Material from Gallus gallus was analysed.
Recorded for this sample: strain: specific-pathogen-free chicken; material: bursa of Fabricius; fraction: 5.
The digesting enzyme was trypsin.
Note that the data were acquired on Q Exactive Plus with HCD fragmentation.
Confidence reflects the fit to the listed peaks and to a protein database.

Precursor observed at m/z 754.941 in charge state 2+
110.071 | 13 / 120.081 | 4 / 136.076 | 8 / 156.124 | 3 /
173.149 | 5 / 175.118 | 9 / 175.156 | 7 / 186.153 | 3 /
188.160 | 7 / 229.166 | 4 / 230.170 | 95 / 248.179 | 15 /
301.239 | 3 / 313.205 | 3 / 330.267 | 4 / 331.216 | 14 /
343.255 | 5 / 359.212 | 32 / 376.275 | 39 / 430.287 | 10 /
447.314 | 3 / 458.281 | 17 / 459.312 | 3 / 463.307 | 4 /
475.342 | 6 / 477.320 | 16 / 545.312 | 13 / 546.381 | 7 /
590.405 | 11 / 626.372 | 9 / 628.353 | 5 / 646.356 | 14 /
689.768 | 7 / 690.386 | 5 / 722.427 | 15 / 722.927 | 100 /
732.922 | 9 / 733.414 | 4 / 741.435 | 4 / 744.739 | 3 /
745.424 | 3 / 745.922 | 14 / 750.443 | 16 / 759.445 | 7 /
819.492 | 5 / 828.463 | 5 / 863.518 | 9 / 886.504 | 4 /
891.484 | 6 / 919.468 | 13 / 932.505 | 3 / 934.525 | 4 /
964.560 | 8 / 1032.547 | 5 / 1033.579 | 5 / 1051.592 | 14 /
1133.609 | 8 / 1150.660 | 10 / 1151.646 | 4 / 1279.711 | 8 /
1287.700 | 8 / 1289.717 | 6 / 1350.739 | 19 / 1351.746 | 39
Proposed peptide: [TMT6plex]-EVSTLC[Carbamidomethyl]LTK[TMT6plex] - 0.99
Theoretical neutral mass: 1507.8686 Da; Bonds covered: 8 of 8
Ion assignments: {"376.275": "y1+", "477.320": "y2+", "590.405": "y3+", "750.443": "y4+", "863.518": "y5+", "964.560": "y6+", "1051.592": "y7+", "1150.660": "y8+", "359.212": "b1+", "458.281": "b2+", "545.312": "b3+", "646.356": "b4+", "759.445": "b5+", "919.468": "b6+", "1032.547": "b7+", "1133.609": "b8+", "459.312": "y2-H2O+", "733.414": "y4-NH3+", "1033.579": "y7-H2O+", "628.353": "b4-H2O+", "741.435": "b5-H2O+", "331.216": "a1+", "430.287": "a2+", "745.922": "prec-H2O++", "230.170": "tag ion"}